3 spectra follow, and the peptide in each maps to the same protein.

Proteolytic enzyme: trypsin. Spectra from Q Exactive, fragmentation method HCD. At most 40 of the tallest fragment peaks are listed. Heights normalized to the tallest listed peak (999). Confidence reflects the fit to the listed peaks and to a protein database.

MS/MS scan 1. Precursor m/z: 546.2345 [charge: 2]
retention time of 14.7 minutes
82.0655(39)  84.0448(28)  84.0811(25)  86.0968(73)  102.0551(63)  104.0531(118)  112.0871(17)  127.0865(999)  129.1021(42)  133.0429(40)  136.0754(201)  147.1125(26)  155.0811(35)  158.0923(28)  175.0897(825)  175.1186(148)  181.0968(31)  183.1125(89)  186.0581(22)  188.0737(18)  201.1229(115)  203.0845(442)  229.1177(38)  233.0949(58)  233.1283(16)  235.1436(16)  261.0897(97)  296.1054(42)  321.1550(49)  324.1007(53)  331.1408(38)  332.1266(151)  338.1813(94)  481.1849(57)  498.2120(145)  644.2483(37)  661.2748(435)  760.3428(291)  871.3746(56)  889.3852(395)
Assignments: 175.1186: y1 +R, 338.1813: y2 +Y, 498.2120: y3 +C[Carbamidomethyl], 661.2748: y4 +Y, 331.1408: y4²⁺, 760.3428: y5 +V, 889.3852: y6 +E, 203.0845: b2 +AM, 332.1266: b3 +E, 158.0923: y1-NH3, 321.1550: y2-NH3, 481.1849: y3-NH3, 644.2483: y4-NH3, 871.3746: y6-H2O, 175.0897: a2, 201.1229: int EV-CO, 229.1177: int EV, 233.0949: int ME-CO, 261.0897: int ME, 296.1054: int YC[Carbamidomethyl]-CO, 324.1007: int YC[Carbamidomethyl], 84.0448: immonium E-H2O, 102.0551: immonium E, 104.0531: immonium M, 112.0871: immonium R-NH3, 133.0429: immonium C(cam), 136.0754: immonium Y
Best hit: AMEVYC[Carbamidomethyl]YR
Confidence: very high
Other candidates: none found

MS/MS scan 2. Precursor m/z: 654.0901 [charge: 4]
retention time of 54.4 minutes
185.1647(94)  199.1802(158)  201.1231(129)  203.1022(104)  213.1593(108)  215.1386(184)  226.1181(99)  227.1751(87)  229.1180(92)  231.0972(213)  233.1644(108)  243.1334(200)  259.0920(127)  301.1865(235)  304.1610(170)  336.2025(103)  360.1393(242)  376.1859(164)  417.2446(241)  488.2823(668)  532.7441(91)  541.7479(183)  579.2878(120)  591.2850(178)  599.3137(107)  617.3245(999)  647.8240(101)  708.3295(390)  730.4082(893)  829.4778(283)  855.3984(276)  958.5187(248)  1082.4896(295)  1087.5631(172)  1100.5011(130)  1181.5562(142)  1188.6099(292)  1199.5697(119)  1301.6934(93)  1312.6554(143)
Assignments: 304.1610: y2 +ER, 417.2446: y3 +L, 488.2823: y4 +A, 617.3245: y5 +E, 730.4082: y6 +I, 829.4778: y7 +V, 958.5187: y8 +E, 1087.5631: y9 +E, 1188.6099: y10 +T, 1301.6934: y11 +I, 336.2025: b3 +VVH, 579.2878: b6 +GGE, 708.3295: b7 +E, 855.3984: b8 +F, 1100.5011: b11 +TGS, 1199.5697: b12 +V, 1312.6554: b13 +L, 599.3137: y5-H2O, 1082.4896: b11-H2O, 541.7479: b11-H2O²⁺, 1181.5562: b12-H2O, 591.2850: b12-H2O²⁺, 647.8240: b13-H2O²⁺, 185.1647: int VL-CO, 199.1802: int LI-CO, 201.1231: int EV-CO, 203.1022: int TE-CO, 213.1593: int VL, 215.1386: int IT, 227.1751: int LI, 229.1180: int EV, 231.0972: int TE, 243.1334: int IE, 259.0920: int EE, 360.1393: int TEE
Best hit: VVHGGEEFTGSVLITEEVIEALER
Confidence: very high
Other candidates: none found

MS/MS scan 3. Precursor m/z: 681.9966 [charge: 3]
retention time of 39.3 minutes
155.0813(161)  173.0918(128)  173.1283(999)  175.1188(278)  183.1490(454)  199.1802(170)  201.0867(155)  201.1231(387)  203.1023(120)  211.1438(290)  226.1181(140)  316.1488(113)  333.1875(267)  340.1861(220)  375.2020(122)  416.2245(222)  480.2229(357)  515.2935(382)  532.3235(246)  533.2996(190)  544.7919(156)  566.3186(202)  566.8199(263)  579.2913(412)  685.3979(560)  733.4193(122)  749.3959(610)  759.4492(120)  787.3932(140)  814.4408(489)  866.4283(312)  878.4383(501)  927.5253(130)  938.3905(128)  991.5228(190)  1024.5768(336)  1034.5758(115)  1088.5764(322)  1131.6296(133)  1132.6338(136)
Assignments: 175.1188: y1 +R, 333.1875: y3 +GT, 480.2229: y4 +M[Oxidation], 579.2913: y5 +V, 749.3959: y7 +GL, 375.2020: y7²⁺, 878.4383: y8 +E, 991.5228: y9 +L, 1088.5764: y10 +P, 544.7919: y10²⁺, 201.1231: b2 +SI, 316.1488: b3 +D, 416.2245: y4-CH4SO, 515.2935: y5-CH4SO, 685.3979: y7-CH4SO, 814.4408: y8-CH4SO, 927.5253: y9-CH4SO, 1024.5768: y10-CH4SO, 938.3905: b9-H2O, 173.1283: a2, 183.1490: int PL-CO, 211.1438: int PL, 340.1861: int PLE
Best hit: SIDTSM[Oxidation]GFTPLEGLVM[Oxidation]GTR
Confidence: very high
Other candidates: none found
Another precursor seems to contribute: TEPGAFNLPLFR [z=2] - 532.3235: y4, 759.4492: y6, 1034.5758: y9, 1131.6296: y10

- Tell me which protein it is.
  Acetate kinase (ackA, B5Y7W0, Coprothermobacter proteolyticus).

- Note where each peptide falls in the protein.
  VVHGGEEFTGSVLITEEVIEALER (92-115), SIDTSMGFTPLEGLVMGTR (223-241), AMEVYCYR (302-309).

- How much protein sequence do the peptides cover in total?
  Out of 400 residues, 51; that is 13%.